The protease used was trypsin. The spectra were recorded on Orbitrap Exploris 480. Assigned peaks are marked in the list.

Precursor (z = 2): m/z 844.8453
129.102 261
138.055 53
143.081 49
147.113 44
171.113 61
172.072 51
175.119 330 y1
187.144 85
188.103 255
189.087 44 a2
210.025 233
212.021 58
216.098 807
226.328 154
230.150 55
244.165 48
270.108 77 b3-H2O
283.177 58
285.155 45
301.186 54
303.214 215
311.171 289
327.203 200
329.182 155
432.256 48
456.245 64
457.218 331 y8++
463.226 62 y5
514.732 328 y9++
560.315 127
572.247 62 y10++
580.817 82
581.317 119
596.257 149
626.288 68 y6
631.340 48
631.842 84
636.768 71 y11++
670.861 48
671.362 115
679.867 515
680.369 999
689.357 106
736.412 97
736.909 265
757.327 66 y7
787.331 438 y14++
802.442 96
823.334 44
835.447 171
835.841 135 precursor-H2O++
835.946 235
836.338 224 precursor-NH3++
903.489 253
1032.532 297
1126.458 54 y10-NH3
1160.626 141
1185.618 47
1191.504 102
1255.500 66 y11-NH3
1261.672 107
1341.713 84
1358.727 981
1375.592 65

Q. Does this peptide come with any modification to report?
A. No, there is none to report.

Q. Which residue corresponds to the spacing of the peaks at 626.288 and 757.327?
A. Gap 131.039: methionine (M), residue mass 131.040.

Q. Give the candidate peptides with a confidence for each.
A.
1. DTAEEDDRMYGGSSR | 99%
Probably co-isolated: NTLPTKETIEQEKR (2+), giving 216.098 = b2, 303.214 = y2, 329.182 = b3, 432.256 = y3, 560.315 = y4, 689.357 = y5, 802.442 = y6, 903.489 = y7, 1032.532 = y8, 1160.626 = y9, 1261.672 = y10, 1358.727 = y11